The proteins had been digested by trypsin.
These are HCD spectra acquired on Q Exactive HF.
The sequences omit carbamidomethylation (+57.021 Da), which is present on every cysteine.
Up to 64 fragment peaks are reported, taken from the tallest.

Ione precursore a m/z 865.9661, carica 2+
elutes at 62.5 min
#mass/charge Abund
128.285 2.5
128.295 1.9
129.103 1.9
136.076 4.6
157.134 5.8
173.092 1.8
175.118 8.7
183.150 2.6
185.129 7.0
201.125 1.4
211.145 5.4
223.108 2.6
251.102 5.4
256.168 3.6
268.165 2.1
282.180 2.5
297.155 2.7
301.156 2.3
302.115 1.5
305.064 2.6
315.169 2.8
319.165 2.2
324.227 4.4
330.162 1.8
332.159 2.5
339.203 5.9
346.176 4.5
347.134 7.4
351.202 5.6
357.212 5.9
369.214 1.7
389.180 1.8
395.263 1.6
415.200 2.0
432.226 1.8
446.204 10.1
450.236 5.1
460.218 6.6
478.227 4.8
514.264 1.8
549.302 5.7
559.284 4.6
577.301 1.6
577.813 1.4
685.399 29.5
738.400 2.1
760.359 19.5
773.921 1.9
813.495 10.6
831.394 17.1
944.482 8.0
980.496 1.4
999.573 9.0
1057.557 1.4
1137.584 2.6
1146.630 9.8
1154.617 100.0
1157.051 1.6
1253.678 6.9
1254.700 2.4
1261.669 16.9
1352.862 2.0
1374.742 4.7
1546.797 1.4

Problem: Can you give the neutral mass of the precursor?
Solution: Neutral mass = 2 × (m/z − 1.00728) = 1729.918 Da.

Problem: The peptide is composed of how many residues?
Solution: Its length is 17 residues.

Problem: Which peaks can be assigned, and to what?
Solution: y_1 = 175.12, y_7 = 760.36, y_8 = 831.39, y_9 = 944.48, y_10 = 1057.56, y_11 = 1154.62, y_11(2+) = 577.81, y_12 = 1253.68, b_4 = 315.17, b_5 = 478.23, b_6 = 577.30, y_11-NH3 = 1137.58, b_4-H2O = 297.16, b_5-H2O = 460.22, b_6-H2O = 559.28, a_5 = 450.24, a_6 = 549.30, int IA-CO = 157.13, int AT = 173.09, int PL-CO = 183.15, int IA = 185.13, int LS = 201.13, int PL = 211.15, int SY-CO = 223.11, int SY = 251.10, int IAP = 282.18, int PLI = 324.23, int PLIA = 395.26, Imm-Y = 136.08

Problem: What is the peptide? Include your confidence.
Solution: GGLSYVPLIAPATSNDR, 90%

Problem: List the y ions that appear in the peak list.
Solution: y1, y7, y8, y9, y10, y11 and y12.